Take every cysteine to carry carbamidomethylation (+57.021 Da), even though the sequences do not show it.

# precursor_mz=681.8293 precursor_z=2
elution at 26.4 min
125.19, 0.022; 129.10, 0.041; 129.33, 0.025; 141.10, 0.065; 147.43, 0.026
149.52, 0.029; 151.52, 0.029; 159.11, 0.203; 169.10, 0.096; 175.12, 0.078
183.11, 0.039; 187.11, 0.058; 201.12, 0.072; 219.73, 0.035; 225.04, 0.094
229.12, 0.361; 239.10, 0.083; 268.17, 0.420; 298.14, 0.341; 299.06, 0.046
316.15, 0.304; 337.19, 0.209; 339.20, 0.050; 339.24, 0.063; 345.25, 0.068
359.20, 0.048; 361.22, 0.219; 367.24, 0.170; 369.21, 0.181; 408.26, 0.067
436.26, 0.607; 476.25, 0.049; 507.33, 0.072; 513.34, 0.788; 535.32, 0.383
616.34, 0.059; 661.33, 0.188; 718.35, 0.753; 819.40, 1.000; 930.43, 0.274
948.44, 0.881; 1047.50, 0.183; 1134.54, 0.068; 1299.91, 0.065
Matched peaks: 159.11 int(SV-CO) | 169.10 int(SV-H2O) | 175.12 y(1) | 187.11 int(SV) | 201.12 a(2) | 229.12 b(2) | 298.14 b(3)-H2O | 316.15 b(3) | 361.22 y(3) | 476.25 y(4) | 661.33 y(6) | 718.35 y(7) | 819.40 y(8) | 930.43 y(9)-H2O | 948.44 y(9) | 1047.50 y(10) | 1134.54 y(11)
Candidates:
1. LDSVETGGQDSVR, probability 0.99
Modifications: none
Molecular formula: C54H91N17O24
Calculated mass: 1361.6423 Da
Precursor error: +1.3 ppm
Order taken from the database: L1-D2, G8-Q9, S11-V12

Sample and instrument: This one is from Homo sapiens. Fragment ions were generated by HCD.